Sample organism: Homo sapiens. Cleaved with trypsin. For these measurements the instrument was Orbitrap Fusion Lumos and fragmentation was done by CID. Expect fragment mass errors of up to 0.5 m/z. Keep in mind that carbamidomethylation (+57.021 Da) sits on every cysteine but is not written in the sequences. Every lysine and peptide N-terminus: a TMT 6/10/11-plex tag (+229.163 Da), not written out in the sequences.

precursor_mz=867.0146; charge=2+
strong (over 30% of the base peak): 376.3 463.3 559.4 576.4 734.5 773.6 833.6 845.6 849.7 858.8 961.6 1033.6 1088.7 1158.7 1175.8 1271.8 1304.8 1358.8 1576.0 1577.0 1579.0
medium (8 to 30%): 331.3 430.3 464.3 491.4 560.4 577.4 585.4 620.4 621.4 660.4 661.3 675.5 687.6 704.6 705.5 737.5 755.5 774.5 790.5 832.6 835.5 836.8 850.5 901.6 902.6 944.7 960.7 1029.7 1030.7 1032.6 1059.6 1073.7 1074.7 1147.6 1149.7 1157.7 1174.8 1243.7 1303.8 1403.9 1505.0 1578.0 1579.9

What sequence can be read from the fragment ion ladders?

The precursor m/z of 867.0146 at charge 2+ translates to a neutral mass of 1732.015 Da.

y-ion series, C-terminus onward, starting at 19.018 (water plus a proton):
y1 376.3: +357.3 = K(+229.16)
y2 463.3: +87.0 = S
y3 576.4: +113.1 = L/I
y4 704.6: +128.2 = Q
y5 832.6: +128.0 = Q
y6 960.7: +128.1 = Q
y7 1073.7: +113.0 = L/I
y8 1174.8: +101.1 = T
y9 1303.8: +129.0 = E
Step from the final y ion to the whole peptide (MH+): 429.2 = possibly A + E, or L/I + S, or T + V, after taking off the terminal +229.16 (order not shown)

The b-ion series, read from the N-terminus, with a start of 1.007 (one proton):
b1 331.3: +330.3 = T with the terminal +229.16
b2 430.3: +99.0 = V
b3 559.4: +129.1 = E
b4 660.4: +101.0 = T
b5 773.6: +113.2 = L/I
b6 901.6: +128.0 = Q
b7 1029.7: +128.1 = Q
b8 1157.7: +128.0 = Q
Delta (MH+ - H2O - last b): 557.3 = a gap, not read here

The assignment is TVETLQQQLSK, and calculation gives its mass as 1732.014 Da. These steps cannot tell L from I.

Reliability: confident, 99%
Assignments: b1 = 331.3, y1 = 376.3, b2 = 430.3, y2 = 463.3, y2 13C = 464.3, b3 = 559.4, y3 = 576.4, y3 13C = 577.4, b4 = 660.4, b4 13C = 661.3, y4 = 704.6, b5-H2O = 755.5, b5 = 773.6, b5 13C = 774.5, y5 = 832.6, b6 = 901.6, y6 = 960.7, b7 = 1029.7, y7 = 1073.7, b8 = 1157.7, y8 = 1174.8, y9 = 1303.8